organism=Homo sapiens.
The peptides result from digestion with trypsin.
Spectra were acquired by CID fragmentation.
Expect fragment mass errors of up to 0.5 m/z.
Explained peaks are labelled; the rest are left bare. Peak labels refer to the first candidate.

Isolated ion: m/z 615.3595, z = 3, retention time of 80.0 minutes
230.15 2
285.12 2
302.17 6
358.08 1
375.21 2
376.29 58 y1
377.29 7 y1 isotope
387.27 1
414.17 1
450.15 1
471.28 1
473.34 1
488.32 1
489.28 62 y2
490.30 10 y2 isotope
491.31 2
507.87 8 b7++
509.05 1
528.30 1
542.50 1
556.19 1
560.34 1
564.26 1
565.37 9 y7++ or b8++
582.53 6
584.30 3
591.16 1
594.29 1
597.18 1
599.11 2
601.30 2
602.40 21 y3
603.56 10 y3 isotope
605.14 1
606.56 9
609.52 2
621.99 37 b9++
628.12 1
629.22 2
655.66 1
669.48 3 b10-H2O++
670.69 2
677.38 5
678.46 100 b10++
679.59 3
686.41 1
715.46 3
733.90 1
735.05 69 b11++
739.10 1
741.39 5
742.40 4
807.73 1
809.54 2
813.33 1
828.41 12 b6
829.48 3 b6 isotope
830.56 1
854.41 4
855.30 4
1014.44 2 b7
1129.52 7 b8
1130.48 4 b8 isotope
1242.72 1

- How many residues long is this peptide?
  A total of 12 residues.

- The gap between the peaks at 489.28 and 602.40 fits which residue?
  Observed 113.12, residue mass 113.08, matched to leucine or isoleucine (L/I).

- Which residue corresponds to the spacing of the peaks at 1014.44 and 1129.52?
  Observed difference: 115.08. Matching residue: aspartate (D). Residue mass: 115.03.

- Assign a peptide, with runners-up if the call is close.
  [+229.1629]-PSDEGLWDILIK[+229.1629] - very high

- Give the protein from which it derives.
  Protein sidekick-2 (SDK2, Q58EX2), residues 1863 to 1874.

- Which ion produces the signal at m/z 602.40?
  Identity of m/z 602.40: y3 - the last 3 residues (LIK), charge 1+.

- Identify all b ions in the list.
  b6, b7, b8, b9, b10 and b11.